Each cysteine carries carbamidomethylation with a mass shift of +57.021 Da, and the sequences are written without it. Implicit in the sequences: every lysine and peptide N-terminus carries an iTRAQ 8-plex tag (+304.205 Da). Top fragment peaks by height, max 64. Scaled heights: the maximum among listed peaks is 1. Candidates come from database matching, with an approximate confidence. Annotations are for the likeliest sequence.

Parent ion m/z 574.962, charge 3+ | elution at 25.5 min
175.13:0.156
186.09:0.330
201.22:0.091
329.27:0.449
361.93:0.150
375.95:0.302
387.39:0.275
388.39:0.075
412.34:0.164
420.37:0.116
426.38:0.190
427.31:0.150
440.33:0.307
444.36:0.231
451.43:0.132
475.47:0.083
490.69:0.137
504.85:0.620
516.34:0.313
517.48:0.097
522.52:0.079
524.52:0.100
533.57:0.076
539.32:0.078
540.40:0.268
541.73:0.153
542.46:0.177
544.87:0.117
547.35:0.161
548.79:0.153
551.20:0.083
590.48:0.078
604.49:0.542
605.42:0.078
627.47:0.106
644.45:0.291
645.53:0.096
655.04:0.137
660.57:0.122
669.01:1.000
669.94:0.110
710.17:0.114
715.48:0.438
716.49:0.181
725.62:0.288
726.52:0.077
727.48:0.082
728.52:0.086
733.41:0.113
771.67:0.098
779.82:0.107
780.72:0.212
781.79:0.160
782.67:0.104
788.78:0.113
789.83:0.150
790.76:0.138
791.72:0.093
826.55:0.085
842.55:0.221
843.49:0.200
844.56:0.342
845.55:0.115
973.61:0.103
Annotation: 175.13 [y1 +R], 387.39 [y3 +IV], 516.34 [y4 +E], 644.45 [y5 +Q], 715.48 [y6 +A], 844.56 [y7 +E], 973.61 [y8 +E], 375.95 [b3^2 +RCE], 440.33 [b4^2 +E], 504.85 [b5^2 +E], 540.40 [b6^2 +A], 604.49 [b7^2 +Q], 669.01 [b8^2 +E], 725.62 [b9^2 +I], 733.41 [b3-NH3], 388.39 [y3+i], 517.48 [y4+i], 645.53 [y5+i], 716.49 [y6+i], 845.55 [y7+i]
Proposed peptide: RCEEEAQEIVR
How sure: 99%
PTMs: only the fixed ones
Chemical formula: C63[13C]7H119N22[15N]O25S
Bonds covered: 8 of 10
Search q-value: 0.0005
Protein: Lin-9 DREAM MuvB core complex component (Lin9, M0R885)
Precursor neutral mass: 1721.864 Da
Order not shown by the fragments: R1-E3

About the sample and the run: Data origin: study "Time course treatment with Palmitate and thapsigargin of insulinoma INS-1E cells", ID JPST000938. The sample was obtained from Rattus rattus. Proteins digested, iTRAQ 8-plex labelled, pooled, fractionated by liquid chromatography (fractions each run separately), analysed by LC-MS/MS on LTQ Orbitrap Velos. Experimental condition: material: INS-1E insulinoma cells; strain: INS-1E. The proteins were cleaved with trypsin. Acquisition details: instrument LTQ Orbitrap Velos, fragmentation CID. Fragment tolerance: 0.5 m/z.